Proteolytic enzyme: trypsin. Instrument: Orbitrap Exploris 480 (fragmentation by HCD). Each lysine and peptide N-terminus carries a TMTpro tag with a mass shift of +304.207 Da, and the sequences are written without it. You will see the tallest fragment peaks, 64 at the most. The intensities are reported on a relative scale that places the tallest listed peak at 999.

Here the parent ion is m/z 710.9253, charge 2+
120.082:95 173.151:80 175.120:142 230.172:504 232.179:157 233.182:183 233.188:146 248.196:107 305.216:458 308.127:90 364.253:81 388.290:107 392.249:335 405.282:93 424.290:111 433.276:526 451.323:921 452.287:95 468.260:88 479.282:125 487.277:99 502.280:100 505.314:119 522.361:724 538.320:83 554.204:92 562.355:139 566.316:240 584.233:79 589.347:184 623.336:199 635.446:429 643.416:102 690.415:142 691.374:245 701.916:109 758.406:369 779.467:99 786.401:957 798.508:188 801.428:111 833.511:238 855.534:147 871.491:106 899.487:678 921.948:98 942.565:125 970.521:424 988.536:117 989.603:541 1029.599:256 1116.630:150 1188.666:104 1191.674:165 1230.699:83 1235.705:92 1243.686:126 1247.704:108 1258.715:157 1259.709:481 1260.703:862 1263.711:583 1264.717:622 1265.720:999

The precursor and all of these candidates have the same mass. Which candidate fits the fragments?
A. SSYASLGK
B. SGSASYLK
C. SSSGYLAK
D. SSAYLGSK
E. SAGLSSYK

C fits best.

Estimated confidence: firm, 99%
Matched peaks: cleaved tag (305.216), int. SGY (308.127), a1 (364.253), b1 (392.249), y1 (451.323), b2 (479.282), y2 (522.361), a3 (538.320), b3 (566.316), b4 (623.336), y3 (635.446), prec-H2O 2+ (701.916), a5 (758.406), b5 (786.401), y4 (798.508), y5 (855.534), a6 (871.491), b6 (899.487), y6 (942.565), b7 (970.521), y7 (1029.599)